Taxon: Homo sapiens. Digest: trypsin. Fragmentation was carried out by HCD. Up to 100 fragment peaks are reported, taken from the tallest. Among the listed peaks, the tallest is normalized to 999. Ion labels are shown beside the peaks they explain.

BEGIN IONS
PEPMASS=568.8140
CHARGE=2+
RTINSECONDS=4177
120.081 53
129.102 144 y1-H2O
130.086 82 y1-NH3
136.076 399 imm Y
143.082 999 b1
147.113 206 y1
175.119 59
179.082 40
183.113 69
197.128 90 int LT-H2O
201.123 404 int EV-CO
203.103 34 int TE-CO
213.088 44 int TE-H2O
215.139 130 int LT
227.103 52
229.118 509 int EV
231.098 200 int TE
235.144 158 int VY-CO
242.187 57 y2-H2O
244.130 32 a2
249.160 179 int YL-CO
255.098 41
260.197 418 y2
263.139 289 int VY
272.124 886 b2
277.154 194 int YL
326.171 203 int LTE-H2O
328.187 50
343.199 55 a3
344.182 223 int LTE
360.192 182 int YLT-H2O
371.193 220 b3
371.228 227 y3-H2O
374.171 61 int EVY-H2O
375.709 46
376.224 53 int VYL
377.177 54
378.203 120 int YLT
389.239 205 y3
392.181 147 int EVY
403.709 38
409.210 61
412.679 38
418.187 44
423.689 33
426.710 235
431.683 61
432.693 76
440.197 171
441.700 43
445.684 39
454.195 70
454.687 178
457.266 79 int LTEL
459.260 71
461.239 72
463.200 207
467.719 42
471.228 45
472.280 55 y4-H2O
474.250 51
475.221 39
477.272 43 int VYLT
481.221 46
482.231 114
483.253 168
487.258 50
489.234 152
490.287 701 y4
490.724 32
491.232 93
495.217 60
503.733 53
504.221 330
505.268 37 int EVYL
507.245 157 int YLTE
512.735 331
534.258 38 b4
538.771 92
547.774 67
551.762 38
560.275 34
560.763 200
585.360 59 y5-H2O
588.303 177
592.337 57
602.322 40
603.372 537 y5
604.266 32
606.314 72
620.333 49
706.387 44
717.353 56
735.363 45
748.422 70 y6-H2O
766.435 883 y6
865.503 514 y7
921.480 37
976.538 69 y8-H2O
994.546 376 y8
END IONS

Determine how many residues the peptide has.
9 amino acid residues.

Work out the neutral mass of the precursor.
1135.613 Da, where the mass equals 2 times (m/z − 1.00728).

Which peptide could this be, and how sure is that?
(carb)-VEVYLTELK, 99%

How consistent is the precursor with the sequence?
Using the theoretical m/z of 568.8135, one obtains an error of +0.8 ppm.